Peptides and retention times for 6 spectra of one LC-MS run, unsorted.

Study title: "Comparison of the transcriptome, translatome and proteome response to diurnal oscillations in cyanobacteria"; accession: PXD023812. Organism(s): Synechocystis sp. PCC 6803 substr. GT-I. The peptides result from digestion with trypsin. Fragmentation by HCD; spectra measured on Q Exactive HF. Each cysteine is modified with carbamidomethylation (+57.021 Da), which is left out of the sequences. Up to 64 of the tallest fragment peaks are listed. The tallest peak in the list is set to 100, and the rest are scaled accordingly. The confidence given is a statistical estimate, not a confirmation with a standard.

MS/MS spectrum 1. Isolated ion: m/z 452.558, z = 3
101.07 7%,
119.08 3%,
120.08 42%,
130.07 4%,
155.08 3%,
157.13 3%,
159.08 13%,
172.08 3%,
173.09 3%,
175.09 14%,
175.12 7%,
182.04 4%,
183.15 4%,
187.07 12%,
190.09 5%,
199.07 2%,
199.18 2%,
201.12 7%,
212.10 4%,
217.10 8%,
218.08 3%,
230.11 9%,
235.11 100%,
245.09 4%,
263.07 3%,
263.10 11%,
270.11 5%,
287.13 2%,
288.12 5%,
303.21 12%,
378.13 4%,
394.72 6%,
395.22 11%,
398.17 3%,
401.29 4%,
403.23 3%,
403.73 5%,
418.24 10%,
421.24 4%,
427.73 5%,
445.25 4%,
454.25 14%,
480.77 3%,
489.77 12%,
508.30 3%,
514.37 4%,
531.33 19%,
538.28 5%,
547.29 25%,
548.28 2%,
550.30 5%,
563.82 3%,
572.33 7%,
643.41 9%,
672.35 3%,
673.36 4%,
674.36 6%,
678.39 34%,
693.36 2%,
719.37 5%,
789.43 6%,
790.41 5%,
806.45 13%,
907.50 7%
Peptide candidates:
  DFDATQFLDRK [secure]
Explained peaks:
101.07: Q immonium
120.08: F immonium
155.08: int(AT-H2O)
159.08: int(DA-CO)
173.09: int(AT)
187.07: int(DA)
212.10: int(TQ-H2O)
230.11: int(TQ)
235.11: a2
245.09: b2-H2O
263.10: b2
270.11: int(DAT-H2O)
288.12: int(DAT)
303.21: y2
378.13: b3
394.72: y6-H2O²⁺
395.22: y6-NH3²⁺
403.73: y6²⁺
418.24: y3
445.25: y7-H2O²⁺
454.25: y7²⁺
480.77: y8-H2O²⁺
489.77: y8²⁺
531.33: y4
538.28: y9-H2O²⁺
547.29: y9²⁺
678.39: y5
789.43: y6-NH3
806.45: y6
907.50: y7
RT (min): 44.0

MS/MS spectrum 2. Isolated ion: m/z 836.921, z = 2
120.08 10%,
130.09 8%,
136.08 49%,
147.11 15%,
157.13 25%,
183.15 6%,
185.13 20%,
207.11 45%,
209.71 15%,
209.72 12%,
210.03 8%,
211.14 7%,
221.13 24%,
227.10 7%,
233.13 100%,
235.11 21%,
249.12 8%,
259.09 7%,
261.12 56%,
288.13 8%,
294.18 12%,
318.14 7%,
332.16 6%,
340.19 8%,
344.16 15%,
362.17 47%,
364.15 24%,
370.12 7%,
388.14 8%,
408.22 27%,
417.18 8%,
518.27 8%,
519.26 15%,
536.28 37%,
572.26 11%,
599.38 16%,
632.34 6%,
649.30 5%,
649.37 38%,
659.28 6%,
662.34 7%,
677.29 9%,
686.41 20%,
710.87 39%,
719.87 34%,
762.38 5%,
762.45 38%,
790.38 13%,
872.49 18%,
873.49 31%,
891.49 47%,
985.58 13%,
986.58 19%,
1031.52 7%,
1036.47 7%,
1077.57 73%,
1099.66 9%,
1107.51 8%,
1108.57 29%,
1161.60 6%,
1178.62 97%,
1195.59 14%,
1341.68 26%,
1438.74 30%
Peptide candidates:
  YAPYTWELLQNFK [secure]
Explained peaks:
120.08: F immonium
130.09: y1-NH3
136.08: Y immonium
147.11: y1
207.11: a2
233.13: int(PY-CO)
235.11: b2
261.12: int(PY)
288.13: int(TW)
294.18: y2
332.16: b3
344.16: int(PYT-H2O)
362.17: int(PYT)
408.22: y3
417.18: int(TWE)
518.27: y4-H2O
519.26: y4-NH3
536.28: y4
632.34: y5-NH3
649.37: y5
662.34: y10-H2O²⁺
677.29: int(PYTWE)
710.87: y11-H2O²⁺
719.87: y11²⁺
762.45: y6
790.38: int(PYTWEL)
873.49: y7-H2O
891.49: y7
1077.57: y8
1161.60: y9-NH3
1178.62: y9
1341.68: y10
1438.74: y11
Likely also present: AIEEEIIWSPELLK/2 at m/z 835.46, with b2 185.13, b5 572.26, y5 599.38, y6 686.41, y7 872.49, y8 985.58
RT (min): 60.4

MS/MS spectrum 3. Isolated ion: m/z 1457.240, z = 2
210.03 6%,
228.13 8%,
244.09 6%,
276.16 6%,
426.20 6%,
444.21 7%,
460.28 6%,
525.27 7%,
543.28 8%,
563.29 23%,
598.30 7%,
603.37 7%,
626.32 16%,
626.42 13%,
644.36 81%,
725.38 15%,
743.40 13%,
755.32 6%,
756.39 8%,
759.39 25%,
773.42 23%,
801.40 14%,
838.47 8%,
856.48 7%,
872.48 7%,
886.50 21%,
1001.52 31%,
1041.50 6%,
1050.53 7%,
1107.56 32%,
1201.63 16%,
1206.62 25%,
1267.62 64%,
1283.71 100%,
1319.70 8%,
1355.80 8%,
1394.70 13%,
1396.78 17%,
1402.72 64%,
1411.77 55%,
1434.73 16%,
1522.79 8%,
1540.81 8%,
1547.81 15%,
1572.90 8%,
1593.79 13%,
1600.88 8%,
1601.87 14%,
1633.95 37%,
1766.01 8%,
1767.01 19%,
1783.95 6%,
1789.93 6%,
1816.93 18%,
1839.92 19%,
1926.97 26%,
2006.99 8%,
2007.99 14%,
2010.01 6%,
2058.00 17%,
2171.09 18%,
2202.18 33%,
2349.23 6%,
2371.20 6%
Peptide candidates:
  SADGLVTVLMSGNQEPLSIEIDPSALEK [secure]
Explained peaks:
244.09: int(ADG)
276.16: y2
426.20: b5-H2O
444.21: b5
460.28: y4
525.27: b6-H2O
543.28: b6
626.32: b7-H2O
644.36: y6
725.38: b8-H2O
743.40: b8
759.39: y7
838.47: b9-H2O
856.48: b9
872.48: y8
1001.52: y9
1201.63: y11
1411.77: y13
1522.79: y14-H2O
1540.81: y14
1839.92: y17
1926.97: y18
2058.00: y19
2171.09: y20
2371.20: y22
RT (min): 70.5

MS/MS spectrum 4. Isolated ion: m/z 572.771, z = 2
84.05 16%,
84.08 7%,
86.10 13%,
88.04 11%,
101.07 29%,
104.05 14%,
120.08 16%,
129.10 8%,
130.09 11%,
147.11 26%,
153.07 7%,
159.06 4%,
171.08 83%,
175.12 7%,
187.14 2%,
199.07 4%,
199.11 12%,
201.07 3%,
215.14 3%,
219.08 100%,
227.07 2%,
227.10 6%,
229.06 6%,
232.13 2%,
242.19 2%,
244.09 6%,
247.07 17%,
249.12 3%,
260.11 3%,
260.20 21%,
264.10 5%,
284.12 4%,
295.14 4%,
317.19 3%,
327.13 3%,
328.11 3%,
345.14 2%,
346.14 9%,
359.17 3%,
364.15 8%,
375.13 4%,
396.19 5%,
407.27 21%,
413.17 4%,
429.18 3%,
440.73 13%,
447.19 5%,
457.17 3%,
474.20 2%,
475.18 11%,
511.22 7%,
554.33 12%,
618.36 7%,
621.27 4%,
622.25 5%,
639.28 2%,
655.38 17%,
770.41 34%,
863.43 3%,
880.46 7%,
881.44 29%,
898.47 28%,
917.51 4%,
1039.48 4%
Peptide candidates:
  DMQDTFFLK [secure]
Explained peaks:
84.05: Q-NH3 immonium
84.08: K-NH3 immonium
86.10: L/I immonium
88.04: a1
101.07: Q immonium
104.05: M immonium
120.08: F immonium
129.10: y1-H2O
130.09: y1-NH3
147.11: y1
219.08: a2
229.06: b2-H2O
242.19: y2-H2O
244.09: int(QD)
247.07: b2
249.12: int(TF)
260.11: int(MQ)
260.20: y2
295.14: int(FF)
327.13: int(QDT-H2O)
345.14: int(QDT)
346.14: int(DTF-H2O)
364.15: int(DTF)
375.13: b3
396.19: int(TFF)
407.27: y3
440.73: y7-H2O²⁺
511.22: int(DTFF)
554.33: y4
655.38: y5
770.41: y6
880.46: y7-H2O
881.44: y7-NH3
898.47: y7
RT (min): 52.7

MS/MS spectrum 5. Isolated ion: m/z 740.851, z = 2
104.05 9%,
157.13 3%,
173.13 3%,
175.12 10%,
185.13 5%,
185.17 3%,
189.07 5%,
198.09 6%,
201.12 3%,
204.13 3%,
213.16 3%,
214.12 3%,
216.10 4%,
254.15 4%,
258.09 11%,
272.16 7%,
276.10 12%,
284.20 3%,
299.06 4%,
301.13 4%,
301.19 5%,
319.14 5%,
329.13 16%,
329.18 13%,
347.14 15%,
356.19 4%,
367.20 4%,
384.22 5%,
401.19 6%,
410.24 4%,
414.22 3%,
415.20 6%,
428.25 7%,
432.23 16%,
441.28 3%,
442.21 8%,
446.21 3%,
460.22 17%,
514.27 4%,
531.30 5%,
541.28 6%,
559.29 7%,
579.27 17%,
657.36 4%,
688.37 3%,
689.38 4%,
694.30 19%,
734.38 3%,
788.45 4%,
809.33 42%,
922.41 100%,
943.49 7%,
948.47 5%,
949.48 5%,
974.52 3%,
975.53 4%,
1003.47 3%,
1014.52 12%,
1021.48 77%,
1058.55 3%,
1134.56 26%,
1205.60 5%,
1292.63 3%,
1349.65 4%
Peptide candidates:
  MGSALVIDDSSTER [secure]
Explained peaks:
104.05: M immonium
157.13: int(AL-CO)
175.12: y1
185.13: int(AL)
185.17: int(LV-CO)
189.07: b2
198.09: int(GSA-H2O)
213.16: int(LV)
216.10: int(GSA)
254.15: int(SAL-H2O)
258.09: b3-H2O
272.16: int(SAL)
276.10: b3
284.20: int(ALV)
319.14: a4
329.13: b4-H2O
329.18: int(GSAL)
347.14: b4
432.23: a5
442.21: b5-H2O
460.22: b5
531.30: a6
541.28: b6-H2O
559.29: b6
579.27: y5
694.30: y6
809.33: y7
922.41: y8
1003.47: y9-H2O
1021.48: y9
1134.56: y10
1205.60: y11
1292.63: y12
1349.65: y13
RT (min): 36.4

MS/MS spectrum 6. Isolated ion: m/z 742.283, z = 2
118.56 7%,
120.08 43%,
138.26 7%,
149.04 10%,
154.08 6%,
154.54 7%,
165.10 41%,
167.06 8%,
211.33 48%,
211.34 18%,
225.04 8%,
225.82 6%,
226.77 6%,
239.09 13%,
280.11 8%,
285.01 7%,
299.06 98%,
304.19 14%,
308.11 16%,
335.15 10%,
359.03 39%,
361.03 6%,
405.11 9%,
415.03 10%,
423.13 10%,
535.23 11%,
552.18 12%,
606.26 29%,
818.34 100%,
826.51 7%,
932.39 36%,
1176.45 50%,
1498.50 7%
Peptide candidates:
  FCDENPDAAECR [secure]
Explained peaks:
120.08: F immonium
280.11: a2
308.11: b2
335.15: y2
405.11: int(CDE)
423.13: b3
535.23: y4
552.18: b4
606.26: y5
818.34: y7
932.39: y8
1176.45: y10
RT (min): 23.3